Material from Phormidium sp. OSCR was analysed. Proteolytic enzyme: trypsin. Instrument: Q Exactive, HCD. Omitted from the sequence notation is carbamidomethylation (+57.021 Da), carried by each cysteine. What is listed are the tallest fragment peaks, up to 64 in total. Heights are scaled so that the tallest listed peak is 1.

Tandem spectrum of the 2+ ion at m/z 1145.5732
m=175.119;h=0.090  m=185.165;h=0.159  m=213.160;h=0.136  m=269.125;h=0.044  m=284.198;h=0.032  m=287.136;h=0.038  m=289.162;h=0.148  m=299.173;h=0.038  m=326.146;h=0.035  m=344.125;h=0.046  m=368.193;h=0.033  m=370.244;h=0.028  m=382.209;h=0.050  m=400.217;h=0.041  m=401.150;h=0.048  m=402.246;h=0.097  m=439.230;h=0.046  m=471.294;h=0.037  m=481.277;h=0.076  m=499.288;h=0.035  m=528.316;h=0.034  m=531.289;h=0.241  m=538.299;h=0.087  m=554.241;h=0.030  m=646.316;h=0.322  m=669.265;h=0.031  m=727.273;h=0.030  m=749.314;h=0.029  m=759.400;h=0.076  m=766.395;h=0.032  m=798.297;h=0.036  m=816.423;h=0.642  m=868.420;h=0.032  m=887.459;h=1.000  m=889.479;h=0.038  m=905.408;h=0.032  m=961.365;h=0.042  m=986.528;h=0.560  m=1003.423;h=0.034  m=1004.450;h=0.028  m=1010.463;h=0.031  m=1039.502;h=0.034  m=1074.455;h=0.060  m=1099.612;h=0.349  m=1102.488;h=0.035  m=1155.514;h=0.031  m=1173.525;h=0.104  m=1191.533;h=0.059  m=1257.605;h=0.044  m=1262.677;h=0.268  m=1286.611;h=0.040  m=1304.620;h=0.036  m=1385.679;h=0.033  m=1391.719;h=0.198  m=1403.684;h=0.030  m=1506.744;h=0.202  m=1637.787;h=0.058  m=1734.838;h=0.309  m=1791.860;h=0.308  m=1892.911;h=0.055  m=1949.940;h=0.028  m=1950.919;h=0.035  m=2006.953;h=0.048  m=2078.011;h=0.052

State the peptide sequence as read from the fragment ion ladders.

The precursor's neutral mass is 2289.132 Da, given m/z 1145.5732 and charge 2+.

Starting from water plus a proton (19.018), the y series reads from the C-terminus:
y1 175.119: +156.101 = R
y2 289.162: +114.043 = N
y3 402.246: +113.084 = L/I
y4 531.289: +129.043 = E
y5 646.316: +115.027 = D
y6 759.400: +113.084 = L/I
y7 816.423: +57.023 = G
y8 887.459: +71.036 = A
y9 986.528: +99.069 = V
y10 1099.612: +113.084 = L/I
y11 1262.677: +163.065 = Y
y12 1391.719: +129.042 = E
y13 1506.744: +115.025 = D
y14 1637.787: +131.043 = M
y15 1734.838: +97.051 = P
y16 1791.860: +57.022 = G
y17 1892.911: +101.051 = T
y18 1949.940: +57.029 = G
y19 2006.953: +57.013 = G
From the last y ion up to MH+: 283.19 = a gap that this step does not resolve

The b series is read from the N-terminus and starts from a proton (1.007):
b2 213.160: +212.153 = a gap (could be L/I + V, in either order)
b3 284.198: +71.038 = A
b 499.288: +215.090 = a gap (could be N + T, or Q + S, in either order)
b 1191.533: +692.245 = a gap that this step does not resolve
b 1304.620: +113.087 = L/I
b 1403.684: +99.064 = V

Putting the steps together: <212.153>AGGTGPMDEYLVAGLDELNR. This is not a full sequence. Each L may be isoleucine.

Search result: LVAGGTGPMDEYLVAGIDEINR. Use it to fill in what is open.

212.153: LV, 212.152 by calculation
Calculated mass 2289.131 Da; observed 2289.132 Da.

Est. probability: 0.99
Identified fragments: {"y1": 175.12, "y2": 289.16, "y3": 402.25, "y4": 531.29, "y5": 646.32, "y6": 759.40, "y7": 816.42, "y8": 887.46, "y9": 986.53, "y10": 1099.61, "y11": 1262.68, "y12": 1391.72, "y13": 1506.74, "y14": 1637.79, "y15": 1734.84, "y16": 1791.86, "y17": 1892.91, "y18": 1949.94, "y19": 2006.95, "y20 2+": 1039.50, "b2": 213.16, "b3": 284.20, "b6": 499.29, "b12": 1191.53, "b13": 1304.62, "b14": 1403.68, "b6-H2O": 481.28, "b7-H2O": 538.30, "b9-H2O": 766.40, "b11-H2O": 1010.46, "b12-H2O": 1173.53, "b13-H2O": 1286.61, "b14-H2O": 1385.68, "a2": 185.17, "a6": 471.29, "int(AGGT)": 287.14, "int(GPMD)": 401.15, "int(PMDEYL)": 749.31}